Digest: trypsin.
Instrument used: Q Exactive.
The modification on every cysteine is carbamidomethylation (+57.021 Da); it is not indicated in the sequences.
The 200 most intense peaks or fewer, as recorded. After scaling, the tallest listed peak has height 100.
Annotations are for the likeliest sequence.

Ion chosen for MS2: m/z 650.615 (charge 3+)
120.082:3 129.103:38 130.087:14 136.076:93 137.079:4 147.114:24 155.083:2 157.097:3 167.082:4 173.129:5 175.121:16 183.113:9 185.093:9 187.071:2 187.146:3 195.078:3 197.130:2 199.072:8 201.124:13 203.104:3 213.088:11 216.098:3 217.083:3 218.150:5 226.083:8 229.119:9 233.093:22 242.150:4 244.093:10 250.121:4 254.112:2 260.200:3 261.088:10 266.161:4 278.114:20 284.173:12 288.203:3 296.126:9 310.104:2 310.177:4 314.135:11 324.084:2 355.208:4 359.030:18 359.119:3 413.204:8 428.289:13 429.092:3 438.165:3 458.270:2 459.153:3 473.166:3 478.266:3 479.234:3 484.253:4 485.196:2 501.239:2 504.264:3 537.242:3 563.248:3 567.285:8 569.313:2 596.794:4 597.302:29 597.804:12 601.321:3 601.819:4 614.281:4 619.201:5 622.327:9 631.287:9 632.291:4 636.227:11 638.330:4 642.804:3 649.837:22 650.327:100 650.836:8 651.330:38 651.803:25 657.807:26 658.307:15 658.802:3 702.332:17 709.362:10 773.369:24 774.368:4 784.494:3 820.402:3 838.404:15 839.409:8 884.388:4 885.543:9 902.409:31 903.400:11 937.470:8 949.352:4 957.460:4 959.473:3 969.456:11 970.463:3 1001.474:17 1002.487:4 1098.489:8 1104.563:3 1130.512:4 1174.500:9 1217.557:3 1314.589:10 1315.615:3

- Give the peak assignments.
  y1 147.11; y2 284.17; y3 355.21; y4 484.25; y5 631.29; y6 702.33; y7 773.37; y8 902.41; y9 1001.47; y9(2+) 501.24; y10 1130.51; y11 1217.56; y12 1314.59; y12(2+) 657.81; b2 278.11; b5 636.23; b8 949.35; y1-18 129.10; y1-17 130.09; y2-18 266.16; y6-64 638.33; y7-64 709.36; y8-64 838.40; y8-18 884.39; y9-64 937.47; b2-17 261.09; b5-17 619.20; a2 250.12; PS-28 internal 157.10; PS-18 internal 167.08; PS internal 185.09; SE-18 internal 199.07; EV-28 internal 201.12; DP internal 213.09; NE-28 internal 216.10; SE internal 217.08; NE-18 internal 226.08; EV internal 229.12; NE internal 244.09; PSE-18 internal 296.13; PSE internal 314.14; END internal 359.12; PSEV internal 413.20; NEND internal 473.17; imm(Y) 136.08; imm(Y) isotope 137.08; y5 isotope 632.29; y12(2+) isotope 658.31; y7 isotope 774.37; y8-64 isotope 839.41

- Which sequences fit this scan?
  YNENDPSEVEAAM(ox)EAHK
Est. probability: 99%
Not ruled out: n/a

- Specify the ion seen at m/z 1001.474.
  m/z 1001.474: y9, the last 9 residues (VEAAMEAHK), charge 1+.

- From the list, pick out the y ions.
  y1, y2, y3, y4, y5, y6, y7, y8, y9, y10, y11 and y12.